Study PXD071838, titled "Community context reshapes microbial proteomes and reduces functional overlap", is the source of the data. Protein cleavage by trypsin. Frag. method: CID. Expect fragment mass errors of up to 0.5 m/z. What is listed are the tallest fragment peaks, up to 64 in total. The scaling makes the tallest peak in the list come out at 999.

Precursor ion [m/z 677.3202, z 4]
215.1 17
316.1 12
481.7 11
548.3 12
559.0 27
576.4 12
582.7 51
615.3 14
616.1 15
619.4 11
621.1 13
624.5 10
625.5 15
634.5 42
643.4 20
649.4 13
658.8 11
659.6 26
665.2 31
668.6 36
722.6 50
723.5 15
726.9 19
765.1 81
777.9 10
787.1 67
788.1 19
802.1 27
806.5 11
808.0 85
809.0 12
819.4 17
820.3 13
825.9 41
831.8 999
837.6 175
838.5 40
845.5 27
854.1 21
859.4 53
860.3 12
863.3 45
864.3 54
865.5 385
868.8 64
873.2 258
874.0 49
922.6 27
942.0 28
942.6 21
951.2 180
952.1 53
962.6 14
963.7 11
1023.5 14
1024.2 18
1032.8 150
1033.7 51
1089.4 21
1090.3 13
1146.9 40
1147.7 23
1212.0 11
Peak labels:
722.6 → y13++
787.1 → y14++
837.6 → y15++
873.2 → y16++
951.2 → y18++
1032.8 → y19++
765.1 → y21+++
808.0 → y22+++
831.8 → y23+++
865.5 → y24+++
942.0 → y18-H2O++
Top hit: ITAEDIYGVATEDSYSKEDASGKEK 0.99
Formula: C115H180N28O47 | Calculated monoisotopic mass: 2705.2556 Da | Mass error: -1.4 ppm | Share of listed intensity explained: 66% | Cleavages seen: 10 of 24 | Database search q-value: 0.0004 | Protein: Ig-like domain (Group 3) (SAMN02745229_03264, A0A1M6C3D4) | Residues: 255-279 | Neutral mass: 2705.252 Da | Stretches of unproven order: D5-I6, G8-V9, D13-K25